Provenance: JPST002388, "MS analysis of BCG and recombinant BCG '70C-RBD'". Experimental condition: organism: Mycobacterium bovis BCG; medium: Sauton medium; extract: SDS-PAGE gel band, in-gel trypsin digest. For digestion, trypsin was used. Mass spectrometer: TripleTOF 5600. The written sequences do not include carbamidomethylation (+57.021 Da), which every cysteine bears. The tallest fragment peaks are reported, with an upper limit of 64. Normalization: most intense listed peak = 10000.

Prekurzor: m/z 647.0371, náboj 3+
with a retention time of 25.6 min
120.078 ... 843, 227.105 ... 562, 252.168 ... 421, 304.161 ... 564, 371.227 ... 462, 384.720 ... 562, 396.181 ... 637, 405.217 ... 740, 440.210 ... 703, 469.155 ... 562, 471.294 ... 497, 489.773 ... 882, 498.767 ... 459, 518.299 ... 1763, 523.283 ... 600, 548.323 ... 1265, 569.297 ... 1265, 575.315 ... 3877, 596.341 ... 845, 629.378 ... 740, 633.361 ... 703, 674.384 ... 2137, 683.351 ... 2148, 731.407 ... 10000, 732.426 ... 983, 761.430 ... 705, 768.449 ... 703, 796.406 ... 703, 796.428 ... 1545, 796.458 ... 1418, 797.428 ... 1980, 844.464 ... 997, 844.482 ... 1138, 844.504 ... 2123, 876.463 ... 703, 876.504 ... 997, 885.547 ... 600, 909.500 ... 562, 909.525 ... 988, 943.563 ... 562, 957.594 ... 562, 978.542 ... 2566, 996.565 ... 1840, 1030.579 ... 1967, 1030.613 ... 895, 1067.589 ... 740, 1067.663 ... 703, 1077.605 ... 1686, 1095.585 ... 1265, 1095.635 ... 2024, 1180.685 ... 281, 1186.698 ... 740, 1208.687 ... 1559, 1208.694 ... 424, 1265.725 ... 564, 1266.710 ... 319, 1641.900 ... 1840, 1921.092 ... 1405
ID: SIRPDNLLSVLGVGLTER [0.99]
Modifications: none
Elemental formula: C84H147N25O27
Theoretical neutral mass: 1938.0898 Da
Share of listed intensity explained: 58%
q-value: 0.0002
Neutral mass: 1938.089 Da
Order not fixed by the main ion series: S1-D5, E17-R18
Peak labels: 304.161 = y2; 371.227 = int VGLT; 405.217 = y3; 489.773 = b9-H2O 2+; 498.767 = b9 2+; 518.299 = y4; 569.297 = b5; 575.315 = y5; 596.341 = b11-NH3 2+; 633.361 = b12 2+; 674.384 = y6; 683.351 = b6; 731.407 = y7; 796.428 = b7; 844.482 = y8; 909.525 = b8; 943.563 = y9; 978.542 = b9-H2O; 996.565 = b9; 1030.579 = y10; 1077.605 = b10-H2O; 1095.635 = b10; 1208.694 = b11; 1265.725 = b12